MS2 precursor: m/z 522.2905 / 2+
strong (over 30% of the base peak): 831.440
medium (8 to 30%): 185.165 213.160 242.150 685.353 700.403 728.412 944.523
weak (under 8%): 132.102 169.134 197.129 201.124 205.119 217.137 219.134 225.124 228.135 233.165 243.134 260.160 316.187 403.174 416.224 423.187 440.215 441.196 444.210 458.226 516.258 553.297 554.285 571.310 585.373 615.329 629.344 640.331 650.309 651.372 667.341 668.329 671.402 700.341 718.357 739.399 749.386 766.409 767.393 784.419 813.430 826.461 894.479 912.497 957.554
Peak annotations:
mz,ion
132.102,y1
260.160,y2
242.150,b2
458.226,b4
571.310,b5
685.353,b6
784.419,b7
243.134,y2-NH3
225.124,b2-NH3
440.215,b4-H2O
441.196,b4-NH3
553.297,b5-H2O
554.285,b5-NH3
667.341,b6-H2O
668.329,b6-NH3
766.409,b7-H2O
767.393,b7-NH3
444.210,int TDLN
What it could be:
#1 QLTDLNVQL (confident)
Modifications: none | Elemental formula: C45H78N12O16 | Calculated mass: 1042.5659 Da | Mass error: +0.5 ppm | Matched intensity: 24% | Bond coverage: 6 of 8 | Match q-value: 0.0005 | From protein: Golgin subfamily A member 4 (GOLGA4, Q13439) | Protein positions: 1375-1383 | Organism: Homo sapiens | Measured neutral mass: 1042.566 Da | Stretches of unproven order: Q1-L2, T3-D4
Further peaks fit a co-eluting peptide: VLMDRLPSL (2+, m/z 522.30): b2 213.160, y2 219.134, y3 316.187, y5 585.373, b5 615.329, y6 700.403, b6 728.412, y7 831.440, b8 912.497, y8 944.523

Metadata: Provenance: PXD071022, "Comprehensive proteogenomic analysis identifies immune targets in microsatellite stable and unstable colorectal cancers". Source organism: Homo sapiens. Sample conditions: material: primary tumor tissue (large intestine); clinical group: mucinous adenocarcinoma; extract: HLA class I peptides (W6/32 immunoprecipitation). Undigested sample; no protease applied. What were the spectra measured on? Orbitrap Ascend.